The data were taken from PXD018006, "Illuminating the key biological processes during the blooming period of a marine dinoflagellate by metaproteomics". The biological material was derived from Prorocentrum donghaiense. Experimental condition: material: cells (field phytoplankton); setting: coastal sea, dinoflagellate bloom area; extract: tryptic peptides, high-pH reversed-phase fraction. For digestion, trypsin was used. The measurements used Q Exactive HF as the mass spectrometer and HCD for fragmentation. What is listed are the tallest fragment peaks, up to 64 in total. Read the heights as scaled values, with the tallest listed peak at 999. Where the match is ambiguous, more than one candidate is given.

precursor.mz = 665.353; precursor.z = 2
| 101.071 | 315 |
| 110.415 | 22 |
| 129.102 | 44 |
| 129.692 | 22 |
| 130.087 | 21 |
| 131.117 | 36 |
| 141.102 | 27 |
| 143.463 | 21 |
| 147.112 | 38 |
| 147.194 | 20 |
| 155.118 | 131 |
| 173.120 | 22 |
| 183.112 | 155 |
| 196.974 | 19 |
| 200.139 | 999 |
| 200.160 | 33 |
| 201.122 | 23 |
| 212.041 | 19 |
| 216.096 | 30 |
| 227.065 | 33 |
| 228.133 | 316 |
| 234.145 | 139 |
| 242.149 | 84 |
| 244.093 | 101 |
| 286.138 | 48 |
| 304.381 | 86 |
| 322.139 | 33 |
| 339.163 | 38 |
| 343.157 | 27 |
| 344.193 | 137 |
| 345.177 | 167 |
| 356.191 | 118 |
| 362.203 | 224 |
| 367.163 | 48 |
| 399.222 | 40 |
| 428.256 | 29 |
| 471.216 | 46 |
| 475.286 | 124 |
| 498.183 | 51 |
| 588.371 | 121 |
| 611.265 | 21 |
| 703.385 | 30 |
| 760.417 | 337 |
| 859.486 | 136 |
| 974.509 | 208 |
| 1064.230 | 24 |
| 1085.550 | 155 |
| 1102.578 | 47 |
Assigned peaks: y1+ +K (147.112), y2+ +S (234.145), y3+ +Q (362.203), y4+ +I (475.286), y5+ +L (588.371), y7+ +GD (760.417), y8+ +V (859.486), y9+ +D (974.509), y10+ +Q (1102.578), b2+ +NL (228.133), b3+ +Q (356.191), b4+ +D (471.216), y1-H2O+ (129.102), y1-NH3+ (130.087), y3-H2O+ (344.193), y3-NH3+ (345.177), y10-NH3+ (1085.550), b3-NH3+ (339.163), a2+ (200.139), int. QS (216.096), int. LQ (242.149), int. QD (244.093), int. GDL (286.138), int. QDV (343.157), int. GDLI (399.222), Q immonium (101.071)
Candidate: NLQDVGDLIQSK
ID confidence: confident, 99%
PTMs: none; Elemental formula: C56H96N16O21; Intensity explained: 82%; Residues whose order the peaks leave open: N1-L2, G6-D7